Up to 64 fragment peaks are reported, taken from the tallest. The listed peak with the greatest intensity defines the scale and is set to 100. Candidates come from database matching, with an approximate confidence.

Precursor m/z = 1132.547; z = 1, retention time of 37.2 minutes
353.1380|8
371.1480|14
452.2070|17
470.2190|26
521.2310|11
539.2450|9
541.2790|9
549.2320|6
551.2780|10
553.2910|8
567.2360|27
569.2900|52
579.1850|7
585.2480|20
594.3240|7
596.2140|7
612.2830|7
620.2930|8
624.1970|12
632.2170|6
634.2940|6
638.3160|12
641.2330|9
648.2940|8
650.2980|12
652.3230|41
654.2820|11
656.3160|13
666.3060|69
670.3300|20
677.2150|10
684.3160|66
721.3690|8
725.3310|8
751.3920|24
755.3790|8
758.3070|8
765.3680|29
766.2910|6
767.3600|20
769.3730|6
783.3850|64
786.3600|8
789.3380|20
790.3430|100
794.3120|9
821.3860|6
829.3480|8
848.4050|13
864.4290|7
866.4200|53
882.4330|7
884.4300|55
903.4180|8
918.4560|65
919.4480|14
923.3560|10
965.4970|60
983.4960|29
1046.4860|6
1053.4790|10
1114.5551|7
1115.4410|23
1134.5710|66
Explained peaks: y9 at 918.4560, b6 at 585.2480, b7 at 684.3160, b8 at 783.3850, b9 at 884.4300, b10 at 983.4960, b6-18 at 567.2360, b7-18 at 666.3060, b8-18 at 765.3680, b9-18 at 866.4200, b10-18 at 965.4970, a7 at 656.3160, a8 at 755.3790, int PDGT at 371.1480, int PDGTV at 470.2190, int PDGTVV at 569.2900, y9 13C at 919.4480
Putative peptide: DVPDGTVVTVM [99%]
Elemental formula: C48H81N11O18S
Monoisotopic mass: 1131.5482 Da
Cleavages seen: 6 of 10
Protein's organism: Homo sapiens
Observed mass: 1131.540 Da
Order not shown by the fragments: D1-V2, P3-T6

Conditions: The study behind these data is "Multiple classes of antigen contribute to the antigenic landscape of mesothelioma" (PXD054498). Sample from Homo sapiens. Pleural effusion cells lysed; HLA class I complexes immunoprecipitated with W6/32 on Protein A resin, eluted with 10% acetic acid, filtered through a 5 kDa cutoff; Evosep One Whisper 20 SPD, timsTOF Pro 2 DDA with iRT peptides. Digestion: none; peptides measured without protease treatment. The peptides were measured on Bruker Daltonics timsTOF series.